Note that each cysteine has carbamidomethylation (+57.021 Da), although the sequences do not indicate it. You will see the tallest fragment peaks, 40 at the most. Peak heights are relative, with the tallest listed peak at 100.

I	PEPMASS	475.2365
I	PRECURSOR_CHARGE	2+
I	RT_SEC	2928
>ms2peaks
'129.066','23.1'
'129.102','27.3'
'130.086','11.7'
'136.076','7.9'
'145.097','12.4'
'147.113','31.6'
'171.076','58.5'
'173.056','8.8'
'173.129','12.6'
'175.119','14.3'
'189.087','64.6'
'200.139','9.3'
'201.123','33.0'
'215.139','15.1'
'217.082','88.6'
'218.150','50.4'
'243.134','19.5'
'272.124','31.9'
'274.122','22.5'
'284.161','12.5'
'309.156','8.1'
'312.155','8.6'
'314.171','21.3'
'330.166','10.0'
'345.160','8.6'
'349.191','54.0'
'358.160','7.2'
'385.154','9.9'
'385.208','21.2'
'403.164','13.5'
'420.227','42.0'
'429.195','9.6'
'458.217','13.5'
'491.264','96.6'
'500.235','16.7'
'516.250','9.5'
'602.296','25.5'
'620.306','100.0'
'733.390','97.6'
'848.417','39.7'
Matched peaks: 129.102 (y1-H2O), 130.086 (y1-NH3), 147.113 (y1), 189.087 (a2), 200.139 (y2-H2O), 201.123 (y2-NH3), 215.139 (internal LE-CO), 217.082 (b2), 218.150 (y2), 243.134 (internal LE), 272.124 (internal EAA), 274.122 (internal AAM), 312.155 (b3-H2O), 314.171 (internal LEA), 330.166 (b3), 345.160 (internal AAMA), 349.191 (y3), 358.160 (internal DLE), 385.208 (internal LEAA), 403.164 (internal EAAM), 420.227 (y4), 429.195 (internal DLEA), 491.264 (y5), 602.296 (y6-H2O), 620.306 (y6), 733.390 (y7), 848.417 (y8)
Suggested sequence: TDLEAAMAK (secure, 99%)
Mods: none; Chemical formula: C39H68N10O15S; Bond coverage: 8 of 8; Protein: c-Myc-binding protein (g.16674, A0A1B6GYV9); Protein positions: 67-75; Residues whose order the peaks leave open: none

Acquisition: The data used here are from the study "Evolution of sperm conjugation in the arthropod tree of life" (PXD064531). The sample: organism: Cuerna striata; material: spermatostyles (pooled from several males); extract: SDS-PAGE gel slice, in-gel tryptic digest; fraction: gel slice 4. Protein digestion was performed with trypsin. The peptides were measured on Orbitrap Fusion Lumos.